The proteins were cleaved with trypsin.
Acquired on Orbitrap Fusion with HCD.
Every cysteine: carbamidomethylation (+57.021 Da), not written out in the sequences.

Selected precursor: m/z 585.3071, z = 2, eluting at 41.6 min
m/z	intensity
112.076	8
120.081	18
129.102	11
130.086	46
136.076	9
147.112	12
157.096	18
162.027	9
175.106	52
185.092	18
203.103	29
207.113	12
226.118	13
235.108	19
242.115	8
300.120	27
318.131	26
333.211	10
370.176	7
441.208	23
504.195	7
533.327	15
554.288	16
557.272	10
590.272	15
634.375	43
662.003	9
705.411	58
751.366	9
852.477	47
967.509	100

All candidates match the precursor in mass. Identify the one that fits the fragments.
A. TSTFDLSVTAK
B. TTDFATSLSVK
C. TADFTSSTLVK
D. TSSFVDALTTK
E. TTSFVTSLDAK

Chosen: B (TTDFATSLSVK).

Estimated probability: 99%
Peaks accounted for: y9+ 967.51; y7+ 705.41; a2+ 175.11; y8+ 852.48; y1-NH3+ 130.09; y6+ 634.38; b2+ 203.10; b3-H2O+ 300.12; b3+ 318.13; b2-H2O+ 185.09; immonium F 120.08; y5+ 533.33; y1+ 147.11; y1-H2O+ 129.10; y3+ 333.21